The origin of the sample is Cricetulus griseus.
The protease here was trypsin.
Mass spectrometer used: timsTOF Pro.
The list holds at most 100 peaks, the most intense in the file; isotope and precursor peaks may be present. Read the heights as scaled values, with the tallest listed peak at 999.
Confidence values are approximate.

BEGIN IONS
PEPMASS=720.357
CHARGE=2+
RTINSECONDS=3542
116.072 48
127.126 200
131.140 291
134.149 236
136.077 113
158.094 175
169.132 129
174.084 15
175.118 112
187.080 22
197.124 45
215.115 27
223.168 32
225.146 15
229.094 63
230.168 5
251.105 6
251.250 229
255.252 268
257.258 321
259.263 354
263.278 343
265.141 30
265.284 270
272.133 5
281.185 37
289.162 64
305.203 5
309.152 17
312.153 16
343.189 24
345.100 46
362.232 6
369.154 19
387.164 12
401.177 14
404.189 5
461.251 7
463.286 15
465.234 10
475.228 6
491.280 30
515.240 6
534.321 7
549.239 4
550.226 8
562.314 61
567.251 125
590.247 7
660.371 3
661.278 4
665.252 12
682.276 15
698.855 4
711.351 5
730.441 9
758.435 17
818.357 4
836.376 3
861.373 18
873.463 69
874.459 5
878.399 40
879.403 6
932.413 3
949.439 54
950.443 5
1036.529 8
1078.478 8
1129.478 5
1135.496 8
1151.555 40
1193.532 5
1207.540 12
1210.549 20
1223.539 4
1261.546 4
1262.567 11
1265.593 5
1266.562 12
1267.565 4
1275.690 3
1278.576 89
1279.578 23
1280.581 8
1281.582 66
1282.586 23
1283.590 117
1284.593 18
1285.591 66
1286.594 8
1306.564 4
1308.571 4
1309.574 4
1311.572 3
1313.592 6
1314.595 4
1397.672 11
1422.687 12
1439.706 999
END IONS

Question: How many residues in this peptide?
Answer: 11 residues long.

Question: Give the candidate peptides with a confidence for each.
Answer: (+304.21)-GEAPVDYDGGR, 99%

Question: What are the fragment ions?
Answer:
* 175.12 = y(1) +R
* 289.16 = y(3) +GG
* 404.19 = y(4) +D
* 567.25 = y(5) +Y
* 682.28 = y(6) +D
* 878.40 = y(8) +PV
* 949.44 = y(9) +A
* 475.23 = y(9)++
* 1078.48 = y(10) +E
* 362.23 = b(1) +(+304.21)-G
* 491.28 = b(2) +E
* 562.31 = b(3) +A
* 758.44 = b(5) +PV
* 873.46 = b(6) +D
* 1036.53 = b(7) +Y
* 1151.56 = b(8) +D
* 1265.59 = b(10) +GG
* 158.09 = y(1)-NH3
* 215.12 = y(2)-NH3
* 272.13 = y(3)-NH3
* 387.16 = y(4)-NH3
* 549.24 = y(5)-H2O
* 550.23 = y(5)-NH3
* 665.25 = y(6)-NH3
* 861.37 = y(8)-NH3
* 932.41 = y(9)-NH3
* 463.29 = a(2)
* 534.32 = a(3)
* 730.44 = a(5)
* 711.35 = precursor-H2O++
* 1439.71 = precursor
* 312.15 = int. PVD
* 590.25 = int. PVDYD
* 136.08 = Y immonium
* 127.13 = tag reporter
* 131.14 = tag reporter
* 134.15 = tag reporter
* 874.46 = b(6) M+1
* 879.40 = y(8) M+1
* 950.44 = y(9) M+1